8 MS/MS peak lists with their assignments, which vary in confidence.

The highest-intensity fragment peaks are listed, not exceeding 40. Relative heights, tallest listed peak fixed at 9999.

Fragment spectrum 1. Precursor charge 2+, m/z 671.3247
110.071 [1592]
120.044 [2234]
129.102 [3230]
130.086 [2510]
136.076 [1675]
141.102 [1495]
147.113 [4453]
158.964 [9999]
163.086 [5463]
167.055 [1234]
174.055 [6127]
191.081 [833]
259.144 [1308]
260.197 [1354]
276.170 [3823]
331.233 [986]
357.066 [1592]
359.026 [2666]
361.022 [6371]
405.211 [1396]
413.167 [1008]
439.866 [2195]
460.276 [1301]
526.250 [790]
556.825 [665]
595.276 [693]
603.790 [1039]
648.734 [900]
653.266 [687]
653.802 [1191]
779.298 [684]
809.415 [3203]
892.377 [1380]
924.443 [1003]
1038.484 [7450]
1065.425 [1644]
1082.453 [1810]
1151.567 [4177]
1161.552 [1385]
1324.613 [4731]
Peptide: W[+3.9949]INDHPDEALK, 90%
Modifications: oxidation to kynurenine on W1
Labelled peaks:
147.113: y1
260.197: y2
331.233: y3
460.276: y4
809.415: y7
405.211: y7++
924.443: y8
1038.484: y9
1151.567: y10
1082.453: b9
129.102: y1-H2O
130.086: y1-NH3
653.266: b5-NH3
1065.425: b9-NH3
163.086: a1
276.170: a2
413.167: internal PDEA
526.250: internal PDEAL
110.071: Imm-H

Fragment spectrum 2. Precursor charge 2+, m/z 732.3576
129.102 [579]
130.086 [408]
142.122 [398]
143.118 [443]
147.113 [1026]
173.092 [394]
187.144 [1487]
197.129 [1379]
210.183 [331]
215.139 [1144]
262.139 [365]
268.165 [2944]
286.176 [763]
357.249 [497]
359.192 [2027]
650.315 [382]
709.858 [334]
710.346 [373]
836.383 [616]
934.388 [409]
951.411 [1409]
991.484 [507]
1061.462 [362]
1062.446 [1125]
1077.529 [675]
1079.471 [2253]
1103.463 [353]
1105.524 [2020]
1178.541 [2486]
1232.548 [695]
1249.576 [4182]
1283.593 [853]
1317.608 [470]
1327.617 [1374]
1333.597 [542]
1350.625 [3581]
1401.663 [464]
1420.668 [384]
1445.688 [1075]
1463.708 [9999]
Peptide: ITAVQDNLNNPDK with a sodium ion in place of a proton (+21.982 Da); the site is not settled, 90%
Labelled peaks:
147.113: y1
262.139: y2
359.192: y3
951.411: y8
1079.471: y9
1178.541: y10
1249.576: y11
1350.625: y12
215.139: b2
286.176: b3
650.315: b6
991.484: b9
1105.524: b10
1317.608: b12
129.102: y1-H2O
130.086: y1-NH3
934.388: y8-NH3
1061.462: y9-H2O
1062.446: y9-NH3
1232.548: y11-NH3
1333.597: y12-NH3
197.129: b2-H2O
268.165: b3-H2O
187.144: a2
1077.529: a10
1463.708: precursor
173.092: internal TA

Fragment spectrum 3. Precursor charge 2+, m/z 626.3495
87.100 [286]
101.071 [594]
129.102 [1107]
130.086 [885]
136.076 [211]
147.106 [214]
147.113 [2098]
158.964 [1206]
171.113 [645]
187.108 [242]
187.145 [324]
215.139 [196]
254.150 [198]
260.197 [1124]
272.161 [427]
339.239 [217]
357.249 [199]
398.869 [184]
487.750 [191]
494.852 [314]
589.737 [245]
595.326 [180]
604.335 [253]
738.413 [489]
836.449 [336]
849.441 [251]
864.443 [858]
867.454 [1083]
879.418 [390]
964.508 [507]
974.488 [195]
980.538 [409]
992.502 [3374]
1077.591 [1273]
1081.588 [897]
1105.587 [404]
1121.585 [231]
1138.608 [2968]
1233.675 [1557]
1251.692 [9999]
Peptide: IGTIEQSLQIK + a sodium ion in place of a proton (+21.982 Da) (site open), 90%
Labelled peaks:
147.113: y1
260.197: y2
867.454: y7
980.538: y8
1081.588: y9
1138.608: y10
171.113: b2
272.161: b3
864.443: b8
992.502: b9
1105.587: b10
129.102: y1-H2O
130.086: y1-NH3
849.441: y7-H2O
1121.585: y10-NH3
254.150: b3-H2O
974.488: b9-H2O
836.449: a8
964.508: a9
1077.591: a10
1251.692: precursor
187.145: internal TI-CO
215.139: internal TI
101.071: Imm-Q

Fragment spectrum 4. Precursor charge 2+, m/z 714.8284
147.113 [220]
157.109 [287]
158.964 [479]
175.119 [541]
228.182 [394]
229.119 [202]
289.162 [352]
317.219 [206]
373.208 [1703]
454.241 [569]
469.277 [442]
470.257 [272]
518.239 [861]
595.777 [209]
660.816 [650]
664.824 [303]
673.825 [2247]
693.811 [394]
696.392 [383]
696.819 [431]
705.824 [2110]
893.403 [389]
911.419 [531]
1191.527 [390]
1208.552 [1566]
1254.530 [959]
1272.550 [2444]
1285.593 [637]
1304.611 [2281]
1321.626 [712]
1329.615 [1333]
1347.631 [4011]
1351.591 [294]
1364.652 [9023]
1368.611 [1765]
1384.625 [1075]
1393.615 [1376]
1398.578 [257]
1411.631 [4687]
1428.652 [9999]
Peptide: RVM[+15.9949]DELAGTENR, carrying a sodium ion in place of a proton (+21.982 Da) at an undetermined site, 40%
Labelled peaks:
175.119: y1
289.162: y2
911.419: y8
1272.550: y11
518.239: b4
1254.530: b11
157.109: y1-H2O
893.403: y8-H2O
1208.552: y11-CH4SO
454.241: b4-CH4SO
228.182: a2
705.824: precursor-H2O++
1428.652: precursor

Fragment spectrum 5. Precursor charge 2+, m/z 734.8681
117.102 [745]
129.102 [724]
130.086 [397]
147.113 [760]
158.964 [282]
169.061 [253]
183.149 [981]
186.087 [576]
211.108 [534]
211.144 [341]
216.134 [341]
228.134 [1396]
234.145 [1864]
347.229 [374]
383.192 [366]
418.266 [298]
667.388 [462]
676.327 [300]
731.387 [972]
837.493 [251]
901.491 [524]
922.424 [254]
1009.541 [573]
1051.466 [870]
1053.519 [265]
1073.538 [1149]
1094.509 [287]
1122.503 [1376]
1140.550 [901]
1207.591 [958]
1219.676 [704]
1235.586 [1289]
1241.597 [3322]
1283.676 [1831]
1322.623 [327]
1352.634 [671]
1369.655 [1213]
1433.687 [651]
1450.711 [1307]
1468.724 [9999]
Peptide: VQTSNQIEEALSK with a sodium ion in place of a proton (+21.982 Da); the site is not settled, 90%
Labelled peaks:
147.113: y1
234.145: y2
347.229: y3
418.266: y4
1053.519: y9
1140.550: y10
1241.597: y11
1369.655: y12
228.134: b2
922.424: b8
1051.466: b9
1122.503: b10
1235.586: b11
1322.623: b12
129.102: y1-H2O
130.086: y1-NH3
216.134: y2-H2O
1352.634: y12-NH3
676.327: y12-H2O++
211.108: b2-NH3
1094.509: a10
1207.591: a11
1468.724: precursor

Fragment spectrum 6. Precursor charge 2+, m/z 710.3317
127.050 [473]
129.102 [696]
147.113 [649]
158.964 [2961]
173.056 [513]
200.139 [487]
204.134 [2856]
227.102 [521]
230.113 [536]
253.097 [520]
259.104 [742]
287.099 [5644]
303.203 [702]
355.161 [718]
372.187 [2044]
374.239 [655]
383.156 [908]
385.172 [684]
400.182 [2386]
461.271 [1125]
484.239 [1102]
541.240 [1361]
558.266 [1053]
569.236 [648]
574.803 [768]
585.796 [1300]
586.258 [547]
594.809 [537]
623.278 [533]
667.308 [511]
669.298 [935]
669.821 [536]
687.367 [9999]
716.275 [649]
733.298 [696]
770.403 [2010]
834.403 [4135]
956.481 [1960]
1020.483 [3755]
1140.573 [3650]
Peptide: N[+0.9840]GNLWM[+15.9949]PESAVGK, 95%
Modifications: deamidation on N1 and oxidation on M6
Labelled peaks:
147.113: y1
204.134: y2
303.203: y3
374.239: y4
461.271: y5
687.367: y7
834.403: y8
1020.483: y9
173.056: b2
287.099: b3
400.182: b4
586.258: b5
733.298: b6
129.102: y1-H2O
770.403: y8-CH4SO
956.481: y9-CH4SO
383.156: b4-NH3
569.236: b5-NH3
669.298: b6-CH4SO
716.275: b6-NH3
259.104: a3
372.187: a4
558.266: a5
227.102: internal PE
385.172: internal PESA
484.239: internal PESAV

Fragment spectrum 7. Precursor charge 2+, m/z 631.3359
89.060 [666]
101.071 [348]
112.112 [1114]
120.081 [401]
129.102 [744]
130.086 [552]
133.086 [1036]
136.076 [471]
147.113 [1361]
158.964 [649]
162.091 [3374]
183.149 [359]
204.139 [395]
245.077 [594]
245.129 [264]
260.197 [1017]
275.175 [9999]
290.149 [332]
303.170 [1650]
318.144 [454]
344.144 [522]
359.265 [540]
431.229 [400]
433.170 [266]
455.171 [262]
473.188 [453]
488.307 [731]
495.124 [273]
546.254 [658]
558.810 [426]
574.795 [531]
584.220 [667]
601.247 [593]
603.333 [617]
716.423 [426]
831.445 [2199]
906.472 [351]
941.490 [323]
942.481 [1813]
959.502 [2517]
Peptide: [+26.0157]-LYQDIDEVIK, 50%
Labelled peaks:
147.113: y1
260.197: y2
359.265: y3
488.307: y4
603.333: y5
716.423: y6
831.445: y7
959.502: y8
303.170: b2
431.229: b3
546.254: b4
129.102: y1-H2O
130.086: y1-NH3
941.490: y8-H2O
942.481: y8-NH3
112.112: a1
275.175: a2
245.077: internal DE
344.144: internal DID
473.188: internal DIDE
101.071: Imm-Q
136.076: Imm-Y

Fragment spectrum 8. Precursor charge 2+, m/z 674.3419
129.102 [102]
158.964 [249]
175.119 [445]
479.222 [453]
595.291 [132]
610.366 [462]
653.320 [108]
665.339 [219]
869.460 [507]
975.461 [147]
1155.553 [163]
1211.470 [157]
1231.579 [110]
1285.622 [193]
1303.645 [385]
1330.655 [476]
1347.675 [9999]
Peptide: VNKDYVPHPTR and a sodium ion in place of a proton (+21.982 Da), position not fixed by the fragments, 40%
Labelled peaks:
175.119: y1
869.460: y7
479.222: b4
975.461: b8
1231.579: y10-NH3
1155.553: b10-H2O
665.339: precursor-H2O++
1347.675: precursor

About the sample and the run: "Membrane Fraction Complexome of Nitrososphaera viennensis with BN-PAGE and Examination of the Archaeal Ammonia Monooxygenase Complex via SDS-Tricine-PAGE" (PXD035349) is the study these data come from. Species: Nitrososphaera viennensis EN76. Digestion: trypsin. The instrument was Q Exactive HF. Fragment m/z values are singly charged equivalents where a charge could be assigned, and as recorded otherwise.